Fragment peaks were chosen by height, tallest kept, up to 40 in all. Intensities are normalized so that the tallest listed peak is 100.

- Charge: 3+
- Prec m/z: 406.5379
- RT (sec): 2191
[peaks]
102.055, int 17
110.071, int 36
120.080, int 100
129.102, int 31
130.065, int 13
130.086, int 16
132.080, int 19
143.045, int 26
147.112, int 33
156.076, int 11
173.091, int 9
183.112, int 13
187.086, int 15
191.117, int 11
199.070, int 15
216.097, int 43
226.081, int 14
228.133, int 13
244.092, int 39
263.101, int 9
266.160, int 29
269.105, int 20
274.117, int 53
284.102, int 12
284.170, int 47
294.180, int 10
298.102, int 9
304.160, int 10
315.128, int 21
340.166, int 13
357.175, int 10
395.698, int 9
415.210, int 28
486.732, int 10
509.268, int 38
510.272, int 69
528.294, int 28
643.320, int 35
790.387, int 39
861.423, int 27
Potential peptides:
  INEAFDLMHK	secure
Mods: none
Calculated monoisotopic mass: 1216.5910 Da
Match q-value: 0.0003
Protein match: S-(hydroxymethyl)glutathione dehydrogenase (LOC116288230, A0A6P8HDZ0)
Order taken from the database: I1-N2
Marked peaks:
Imm-E 102.055
Imm-H 110.071
Imm-F 120.080
y1-H2O 129.102
y1-NH3 130.086
y1 147.112
NE-CO internal 216.097
NE-H2O internal 226.081
b2 228.133
NE internal 244.092
FD internal 263.101
y2-H2O 266.160
MH internal 269.105
y2 284.170
NEA internal 315.128
b3 357.175
y6++ 395.698
y3 415.210
y8-H2O++ 486.732
y4 528.294
y5 643.320
y6 790.387
y7 861.423

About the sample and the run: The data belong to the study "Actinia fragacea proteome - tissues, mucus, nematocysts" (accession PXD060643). The sample was sourced from Actinia fragacea. Recorded for this sample: extract: SDT buffer protein extract, trypsin digest. The proteins had been digested by trypsin. Spectra from Q Exactive HF.